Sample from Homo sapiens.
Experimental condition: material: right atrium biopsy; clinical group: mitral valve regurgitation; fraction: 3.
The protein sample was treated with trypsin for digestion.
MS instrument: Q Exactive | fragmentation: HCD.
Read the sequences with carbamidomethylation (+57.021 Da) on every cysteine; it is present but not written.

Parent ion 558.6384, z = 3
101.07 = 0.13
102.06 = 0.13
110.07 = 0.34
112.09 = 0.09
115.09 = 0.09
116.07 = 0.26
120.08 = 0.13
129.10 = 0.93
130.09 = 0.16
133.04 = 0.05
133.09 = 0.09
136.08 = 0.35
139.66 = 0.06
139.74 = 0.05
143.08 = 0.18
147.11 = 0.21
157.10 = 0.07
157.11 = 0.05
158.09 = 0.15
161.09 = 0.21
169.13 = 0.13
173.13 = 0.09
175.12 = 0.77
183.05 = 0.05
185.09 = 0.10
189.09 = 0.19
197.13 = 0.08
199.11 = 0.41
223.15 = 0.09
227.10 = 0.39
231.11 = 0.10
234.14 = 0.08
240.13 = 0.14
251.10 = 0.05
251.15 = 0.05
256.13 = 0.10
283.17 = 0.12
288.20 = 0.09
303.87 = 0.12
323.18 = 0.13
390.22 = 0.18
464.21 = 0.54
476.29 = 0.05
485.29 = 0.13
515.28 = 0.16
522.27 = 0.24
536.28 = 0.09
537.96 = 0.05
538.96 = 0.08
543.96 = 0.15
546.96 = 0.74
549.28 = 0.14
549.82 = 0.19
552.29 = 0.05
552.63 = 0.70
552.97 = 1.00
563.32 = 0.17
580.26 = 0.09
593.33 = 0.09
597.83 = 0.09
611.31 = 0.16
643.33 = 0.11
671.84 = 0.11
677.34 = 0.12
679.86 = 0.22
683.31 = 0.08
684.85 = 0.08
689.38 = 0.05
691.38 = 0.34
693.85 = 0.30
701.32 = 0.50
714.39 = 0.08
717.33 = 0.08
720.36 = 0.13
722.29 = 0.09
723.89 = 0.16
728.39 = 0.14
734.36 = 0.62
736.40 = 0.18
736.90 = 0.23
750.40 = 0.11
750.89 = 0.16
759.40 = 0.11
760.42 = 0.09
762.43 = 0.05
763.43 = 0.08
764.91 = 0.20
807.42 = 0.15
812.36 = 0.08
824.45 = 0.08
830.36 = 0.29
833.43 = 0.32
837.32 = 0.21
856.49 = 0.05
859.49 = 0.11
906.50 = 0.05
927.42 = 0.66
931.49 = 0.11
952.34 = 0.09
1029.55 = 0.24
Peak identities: {"a(1)": 101.07, "imm R-NH3": 112.09, "imm F": 120.08, "imm C(cam)": 133.04, "y(1)-H2O": 157.11, "y(1)-NH3": 158.09, "y(1)": 175.12, "y(2)": 288.20, "b(5)²⁺": 323.18, "y(9)²⁺": 515.28, "y(4)": 549.28, "parent-H2O³⁺": 552.63, "parent-NH3³⁺": 552.97, "b(10)²⁺": 563.32, "y(10)²⁺": 593.33, "b(11)²⁺": 643.33, "y(5)": 677.34, "b(12)-H2O²⁺": 684.85, "y(12)-NH3²⁺": 691.38, "b(12)²⁺": 693.85, "y(6)-NH3": 717.33, "y(6)": 734.36, "b(13)²⁺": 750.40, "b(13)²⁺+i": 750.89, "y(13)-NH3²⁺": 764.91, "b(7)-NH3": 824.45, "y(7)": 833.43, "y(9)": 1029.55}
Possible identities: {"QFGRRPVVGQCTIR": "confident, 99%"}
Modified residues: only the fixed ones
Molecular formula: C71H120N26O19S
Theoretical neutral mass: 1672.8944 Da
Error: -0.6 ppm
Backbone bonds with an ion: 9 of 13
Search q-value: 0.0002
Protein: Dysferlin (DYSF, O75923)
Organism: Homo sapiens
Order not shown by the fragments: Q1-R4, P6-V7